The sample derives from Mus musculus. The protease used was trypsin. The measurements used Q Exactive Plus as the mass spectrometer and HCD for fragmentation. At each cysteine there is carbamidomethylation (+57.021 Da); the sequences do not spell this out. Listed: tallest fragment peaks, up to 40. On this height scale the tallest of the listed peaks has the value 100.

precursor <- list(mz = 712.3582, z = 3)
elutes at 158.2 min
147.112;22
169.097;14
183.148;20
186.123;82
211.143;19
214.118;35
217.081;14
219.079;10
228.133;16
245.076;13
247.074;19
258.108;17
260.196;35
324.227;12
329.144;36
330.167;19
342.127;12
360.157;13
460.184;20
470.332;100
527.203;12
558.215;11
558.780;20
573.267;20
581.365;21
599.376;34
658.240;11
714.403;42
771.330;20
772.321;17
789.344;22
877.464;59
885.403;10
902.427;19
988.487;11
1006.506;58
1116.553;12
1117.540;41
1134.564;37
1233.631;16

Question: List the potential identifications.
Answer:
* NVDMLSELVQEYDEPILK 99%

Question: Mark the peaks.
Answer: y4 (470.332), a2 (186.123), y7 (877.464), y8 (1006.506), y6 (714.403), y9-17 (1117.540), y9 (1134.564), b3 (329.144), y2 (260.196), b2 (214.118), y5 (599.376), y1 (147.112), b7 (789.344), y5-18 (581.365), y9-18(2+) (558.780), b5 (573.267), b4 (460.184), b7-18 (771.330), internal-PI-28 (183.148), b8 (902.427), internal-PI (211.143), internal-LSE (330.167), internal-DM (247.074), b7-17 (772.321), internal-QE (258.108), internal-VQ (228.133), y10 (1233.631), internal-SE (217.081), internal-DML (360.157), internal-DE (245.076), internal-PIL (324.227), internal-DEP (342.127), y9-18 (1116.553), y8-18 (988.487), internal-DM-28 (219.079), b8-17 (885.403)